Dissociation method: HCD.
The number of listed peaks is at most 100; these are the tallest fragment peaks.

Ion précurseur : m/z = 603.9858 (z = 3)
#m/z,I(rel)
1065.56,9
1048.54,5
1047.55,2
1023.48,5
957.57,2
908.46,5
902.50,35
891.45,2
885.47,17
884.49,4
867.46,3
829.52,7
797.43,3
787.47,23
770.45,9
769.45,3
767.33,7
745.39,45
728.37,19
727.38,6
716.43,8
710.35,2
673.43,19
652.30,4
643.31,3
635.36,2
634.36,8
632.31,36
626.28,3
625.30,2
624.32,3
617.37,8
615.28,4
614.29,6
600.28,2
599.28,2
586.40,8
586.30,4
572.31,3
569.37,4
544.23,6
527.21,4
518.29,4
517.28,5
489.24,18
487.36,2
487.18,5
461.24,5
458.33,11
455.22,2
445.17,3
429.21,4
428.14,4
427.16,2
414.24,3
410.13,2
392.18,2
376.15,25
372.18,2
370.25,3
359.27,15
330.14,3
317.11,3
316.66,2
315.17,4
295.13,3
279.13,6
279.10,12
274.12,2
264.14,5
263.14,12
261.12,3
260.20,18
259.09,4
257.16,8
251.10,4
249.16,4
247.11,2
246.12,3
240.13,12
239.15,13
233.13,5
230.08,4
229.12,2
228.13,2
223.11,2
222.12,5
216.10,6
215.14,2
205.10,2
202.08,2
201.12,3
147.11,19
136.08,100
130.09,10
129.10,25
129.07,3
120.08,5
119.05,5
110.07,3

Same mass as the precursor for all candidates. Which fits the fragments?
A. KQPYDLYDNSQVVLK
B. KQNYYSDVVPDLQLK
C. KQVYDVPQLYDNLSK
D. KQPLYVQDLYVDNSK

It's A: KQPYDLYDNSQVVLK.

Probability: 99%
Interpreted peaks: 136.08 is Imm-Y; 745.39 is b6; 632.31 is b5; 902.50 is y8; 129.10 is y1-H2O; 376.15 is internal-PYD; 787.47 is y7; 147.11 is y1; 673.43 is y6; 728.37 is b6-NH3; 260.20 is y2; 489.24 is internal-PYDL; 885.47 is y8-NH3; 359.27 is y3; 239.15 is b2-H2O; 240.13 is b2-NH3; 279.10 is internal-YD; 458.33 is y4; 130.09 is y1-NH3; 1065.56 is y9; 770.45 is y7-NH3; 586.40 is y5; 257.16 is b2; 767.33 is internal-PYDLYD; 727.38 is b6-H2O; 216.10 is internal-SQ; 614.29 is b5-H2O; 233.13 is internal-PY-CO; 1048.54 is y9-NH3; 517.28 is b4; 908.46 is b7; 1023.48 is b8; 652.30 is internal-PYDLY; 884.49 is y8-H2O; 569.37 is y5-NH3; 315.17 is internal-SQV; 429.21 is internal-NSQV; 230.08 is internal-DN; 251.10 is internal-YD-CO; 615.28 is b5-NH3; 201.12 is internal-DL-CO; 261.12 is internal-PY; 330.14 is internal-NSQ; 445.17 is internal-DNSQ; 414.24 is internal-SQVV; 769.45 is y7-H2O; 317.11 is internal-DNS; 229.12 is internal-DL; 316.66 is b5^2; 228.13 is internal-QV; 392.18 is internal-YDL; 1047.55 is y9-H2O; 202.08 is internal-NS